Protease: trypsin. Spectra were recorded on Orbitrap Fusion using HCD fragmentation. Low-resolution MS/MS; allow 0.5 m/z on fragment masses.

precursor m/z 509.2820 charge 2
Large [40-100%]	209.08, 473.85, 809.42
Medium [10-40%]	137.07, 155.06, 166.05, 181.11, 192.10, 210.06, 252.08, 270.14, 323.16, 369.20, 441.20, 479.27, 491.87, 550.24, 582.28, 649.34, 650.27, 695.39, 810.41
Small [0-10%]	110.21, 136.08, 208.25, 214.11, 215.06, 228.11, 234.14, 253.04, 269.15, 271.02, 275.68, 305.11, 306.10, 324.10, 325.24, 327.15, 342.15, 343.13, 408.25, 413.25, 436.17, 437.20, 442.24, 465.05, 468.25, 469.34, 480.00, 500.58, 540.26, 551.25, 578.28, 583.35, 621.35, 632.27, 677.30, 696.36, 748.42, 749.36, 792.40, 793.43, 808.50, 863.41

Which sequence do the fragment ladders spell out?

Converting the precursor at m/z 509.2820 (2+) to neutral mass gives 1016.549 Da.

y series read C-terminus first; origin at water plus a proton (19.018):
y? 155.06: +136.04 = unidentified residues
y? 270.14: +115.08 = D
y? 369.20: +99.06 = V
y? 468.25: +99.05 = V
y? 582.28: +114.03 = N
y? 695.39: +113.11 = L/I
y? 809.42: +114.03 = N
Spacing between the final y ion and MH+: 208.14 = possibly A + H

b fragments, read from the N-terminus, starting with one proton (1.007):
b2 209.08: +208.07 = possibly A + H
b3 323.16: +114.08 = N
b4 436.17: +113.01 = L/I
b5 550.24: +114.07 = N
b6 649.34: +99.10 = V
b7 748.42: +99.08 = V
b8 863.41: +114.99 = D
Last b ion to MH+ minus water: 136.14 = unidentified residues

Combined: [gap 208.07]NLNVVD[gap 136.04]. These steps give only the mass of each gap. Each L may be isoleucine.

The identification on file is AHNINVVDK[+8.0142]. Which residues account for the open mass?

Gap 208.07 -> AH (208.096)
Gap 136.04 -> K[+8.0142] (136.109)
Peptide mass: 1016.549 Da (calculated).

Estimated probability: 99%
Peak assignments:
155.06: y1+
270.14: y2+
369.20: y3+
468.25: y4+
582.28: y5+
695.39: y6+
809.42: y7+
473.85: y8++
209.08: b2+
323.16: b3+
436.17: b4+
550.24: b5+
649.34: b6+
748.42: b7+
863.41: b8+
137.07: y1-H2O+
252.08: y2-H2O+
677.30: y6-H2O+
792.40: y7-NH3+
192.10: b2-NH3+
305.11: b3-H2O+
632.27: b6-NH3+
181.11: a2+
408.25: a4+
621.35: a6+
437.20: b4+ isotope
551.25: b5+ isotope
583.35: y5+ isotope
650.27: b6+ isotope
696.36: y6+ isotope
749.36: b7+ isotope
793.43: y7-NH3+ isotope
810.41: y7+ isotope